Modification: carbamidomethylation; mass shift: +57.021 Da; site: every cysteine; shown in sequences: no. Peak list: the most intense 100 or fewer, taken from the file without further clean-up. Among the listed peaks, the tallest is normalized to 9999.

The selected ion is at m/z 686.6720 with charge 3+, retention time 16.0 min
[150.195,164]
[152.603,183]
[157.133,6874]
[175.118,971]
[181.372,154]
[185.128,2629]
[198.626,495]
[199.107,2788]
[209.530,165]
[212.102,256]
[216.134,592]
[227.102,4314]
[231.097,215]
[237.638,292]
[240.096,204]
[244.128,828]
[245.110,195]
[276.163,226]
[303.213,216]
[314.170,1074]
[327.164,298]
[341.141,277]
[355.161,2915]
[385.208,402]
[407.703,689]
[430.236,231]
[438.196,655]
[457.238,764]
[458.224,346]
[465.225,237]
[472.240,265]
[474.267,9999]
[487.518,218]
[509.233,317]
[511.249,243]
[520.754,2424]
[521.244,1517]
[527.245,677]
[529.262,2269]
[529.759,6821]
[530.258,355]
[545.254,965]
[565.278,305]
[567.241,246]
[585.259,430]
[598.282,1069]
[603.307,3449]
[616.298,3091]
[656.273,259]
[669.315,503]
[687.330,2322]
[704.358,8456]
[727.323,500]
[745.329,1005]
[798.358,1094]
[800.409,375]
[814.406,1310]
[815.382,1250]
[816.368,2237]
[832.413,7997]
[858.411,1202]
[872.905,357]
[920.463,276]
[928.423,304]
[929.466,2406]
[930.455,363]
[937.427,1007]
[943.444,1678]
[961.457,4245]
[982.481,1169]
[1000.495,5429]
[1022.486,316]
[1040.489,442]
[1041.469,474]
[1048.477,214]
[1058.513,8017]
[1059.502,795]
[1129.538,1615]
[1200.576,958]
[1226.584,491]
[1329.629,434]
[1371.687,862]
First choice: AIEASKEEAAPEQTEPTTR (confidence 99%)
Mods: none
Formula: C85H140N24O35
Monoisotopic mass: 2056.9913 Da
Error: +1.4 ppm
Matched intensity: 80%
From protein: Zinc finger PHD-type domain-containing protein (SMACR_05020, A0A8S9A433)
Measured neutral mass: 2056.994 Da
What each peak is:
| m/z | ion |
|---|---|
| 157.133 | a2 |
| 175.118 | y1 |
| 185.128 | b2 |
| 199.107 | internal PT |
| 216.134 | internal SK |
| 227.102 | internal PE |
| 231.097 | internal TE |
| 237.638 | y4(2+) |
| 276.163 | y2 |
| 314.170 | b3 |
| 355.161 | internal PEQ |
| 385.208 | b4 |
| 407.703 | y7-H2O(2+) |
| 457.238 | y4-NH3 |
| 458.224 | internal KEEA |
| 465.225 | b9(2+) |
| 472.240 | b5 |
| 474.267 | y4 |
| 520.754 | y9-H2O(2+) |
| 521.244 | y9-NH3(2+) |
| 529.759 | y9(2+) |
| 530.258 | y9(2+) 13C |
| 565.278 | y10(2+) |
| 603.307 | y5 |
| 669.315 | b13-NH3(2+) |
| 704.358 | y6 |
| 814.406 | y7-H2O |
| 815.382 | y7-NH3 |
| 832.413 | y7 |
| 858.411 | b8 |
| 872.905 | y16(2+) |
| 928.423 | y17-H2O(2+) |
| 929.466 | b9 |
| 937.427 | y17(2+) |
| 943.444 | y8-H2O |
| 961.457 | y8 |
| 982.481 | b10-H2O |
| 1000.495 | b10 |
| 1040.489 | y9-H2O |
| 1041.469 | y9-NH3 |
| 1058.513 | y9 |
| 1129.538 | y10 |
| 1200.576 | y11 |
| 1226.584 | b12 |
| 1329.629 | y12 |

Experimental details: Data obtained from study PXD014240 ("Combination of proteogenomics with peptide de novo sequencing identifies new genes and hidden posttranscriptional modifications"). Species sampled: Sordaria macrospora. enzyme=trypsin.